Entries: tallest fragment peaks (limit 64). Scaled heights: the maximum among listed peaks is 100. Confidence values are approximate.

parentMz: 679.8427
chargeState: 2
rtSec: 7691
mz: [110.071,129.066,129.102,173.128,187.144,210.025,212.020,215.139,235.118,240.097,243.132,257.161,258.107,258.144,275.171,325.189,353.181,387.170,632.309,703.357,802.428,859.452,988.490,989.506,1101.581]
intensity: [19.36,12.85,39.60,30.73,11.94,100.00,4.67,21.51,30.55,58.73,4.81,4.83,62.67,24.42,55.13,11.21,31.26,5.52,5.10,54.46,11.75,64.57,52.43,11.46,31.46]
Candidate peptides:
* EQIEGVAEDLAGK - near certain, 99%
Formula: C57H95N15O23; Calculated mass: 1357.6725 Da; Bonds covered: 6 of 12; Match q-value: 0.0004; Protein match: UPF0337 protein PP_2059 (PP_2059, Q88L76); Species: Pseudomonas putida; Residues the ladder does not order: E1-Q2, A7-L10, A11-K13
Ions assigned:
| m/z | ion |
|---|---|
| 129.066 | int. AG |
| 129.102 | y1-H2O |
| 215.139 | int. IE-CO |
| 240.097 | b2-H2O |
| 243.132 | int. IE |
| 257.161 | y3-H2O |
| 258.107 | b2 |
| 258.144 | y3-NH3 |
| 275.171 | y3 |
| 353.181 | b3-H2O |
| 703.357 | y7 |
| 802.428 | y8 |
| 859.452 | y9 |
| 988.490 | y10 |
| 1101.581 | y11 |

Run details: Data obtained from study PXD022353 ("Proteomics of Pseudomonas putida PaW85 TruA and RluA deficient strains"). Species: Pseudomonas putida KT2440. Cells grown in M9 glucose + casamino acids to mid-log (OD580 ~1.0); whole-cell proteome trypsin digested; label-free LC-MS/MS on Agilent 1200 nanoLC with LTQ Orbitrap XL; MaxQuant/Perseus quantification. Sample details: strain: PaW85 (KT2440 isogenic); material: whole cells; genotype: wild type; medium: M9 glucose + casamino acids; time: mid-log phase. Digestion: trypsin. Source instrument: LTQ Orbitrap XL.